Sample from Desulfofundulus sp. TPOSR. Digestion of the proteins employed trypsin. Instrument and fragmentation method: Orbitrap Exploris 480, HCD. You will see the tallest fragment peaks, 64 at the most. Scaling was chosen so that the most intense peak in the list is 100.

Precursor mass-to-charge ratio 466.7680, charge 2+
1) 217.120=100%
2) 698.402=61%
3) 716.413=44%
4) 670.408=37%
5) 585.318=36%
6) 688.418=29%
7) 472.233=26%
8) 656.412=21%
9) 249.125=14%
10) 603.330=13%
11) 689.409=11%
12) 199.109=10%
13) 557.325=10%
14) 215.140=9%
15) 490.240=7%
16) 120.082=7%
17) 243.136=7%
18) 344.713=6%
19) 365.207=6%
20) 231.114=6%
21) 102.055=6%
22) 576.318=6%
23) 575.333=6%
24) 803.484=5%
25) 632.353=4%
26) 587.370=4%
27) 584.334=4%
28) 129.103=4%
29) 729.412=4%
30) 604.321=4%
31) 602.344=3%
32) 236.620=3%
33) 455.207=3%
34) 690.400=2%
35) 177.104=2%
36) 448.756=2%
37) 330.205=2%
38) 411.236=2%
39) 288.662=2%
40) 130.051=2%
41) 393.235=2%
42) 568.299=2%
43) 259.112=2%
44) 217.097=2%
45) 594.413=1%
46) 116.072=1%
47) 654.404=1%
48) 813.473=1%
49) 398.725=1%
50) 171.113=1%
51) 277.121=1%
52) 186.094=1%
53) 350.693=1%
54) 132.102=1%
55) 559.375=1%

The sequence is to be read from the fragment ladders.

With m/z 466.7680 and charge 2+, the precursor has a neutral mass of 931.521 Da.

y ladder, read from the C-terminal end, beginning with water plus a proton (19.018):
y2 217.120: +198.102 = a gap (could be P + T, in either order)
y3 330.205: +113.085 = L/I
y ion 656.412: +326.207 = a gap, not read here
y ion 803.484: +147.072 = F
Last y ion to MH+: 129.04 = E

We read the b series from the N-terminus, starting from a proton (1.007):
b2 277.121: +276.114 = a gap (could be E + F, in either order)
b4 490.240: +213.119 = a gap (could be G + R, or N + V, in either order)
b5 603.330: +113.090 = L/I
b6 716.413: +113.083 = L/I
b7 813.473: +97.060 = P
Interval from the last b ion to the full peptide (MH+ less H2O): 101.05 = T

Partial sequence: EF(213.119 Da)LLPT. L = Leu or Ile.

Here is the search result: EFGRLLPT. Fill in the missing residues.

The gap of 213.119 is GR, calculated 213.123.
The whole peptide comes to 931.513 Da, against 931.521 measured.

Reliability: 0.99
Peak labels: 217.120 y2, 698.402 b6-H2O, 716.413 b6, 585.318 b5-H2O, 688.418 a6, 472.233 b4-H2O, 656.412 y6, 249.125 a2, 603.330 b5, 199.109 y2-H2O, 490.240 b4, 120.082 imm. F, 102.055 a1, 575.333 a5, 803.484 y7, 236.620 b4-H2O²⁺, 330.205 y3, 393.235 y7-H2O²⁺, 259.112 b2-H2O, 813.473 b7, 398.725 b7-NH3²⁺, 277.121 b2